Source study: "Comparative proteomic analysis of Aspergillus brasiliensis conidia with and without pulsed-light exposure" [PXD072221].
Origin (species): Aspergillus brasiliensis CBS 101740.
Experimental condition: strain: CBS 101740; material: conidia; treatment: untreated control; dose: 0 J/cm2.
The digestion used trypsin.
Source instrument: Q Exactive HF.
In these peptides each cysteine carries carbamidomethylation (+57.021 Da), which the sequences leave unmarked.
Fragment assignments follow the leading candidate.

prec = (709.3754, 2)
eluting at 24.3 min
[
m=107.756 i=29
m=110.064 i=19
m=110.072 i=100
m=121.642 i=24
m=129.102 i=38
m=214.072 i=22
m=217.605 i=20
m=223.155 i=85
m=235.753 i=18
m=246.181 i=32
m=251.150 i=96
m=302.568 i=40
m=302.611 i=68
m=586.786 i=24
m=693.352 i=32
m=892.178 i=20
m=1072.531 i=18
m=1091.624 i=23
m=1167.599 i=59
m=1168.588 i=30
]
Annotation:
* 246.181 = y2
* 1167.599 = y10
* 251.150 = b2
* 693.352 = b6
* 586.786 = b10++
* 129.102 = y1-H2O
* 223.155 = a2
* 110.072 = imm(H)
Best hit: HLAEIEHLNDVK (prob. 0.90)
Modified residues: none
Elemental formula: C62H100N18O20
Calculated mass: 1416.7361 Da
Precursor mass error: +0.1 ppm
Share of listed intensity explained: 59%
Bonds covered: 3 of 11
Species: Aspergillus brasiliensis
Measured neutral mass: 1416.736 Da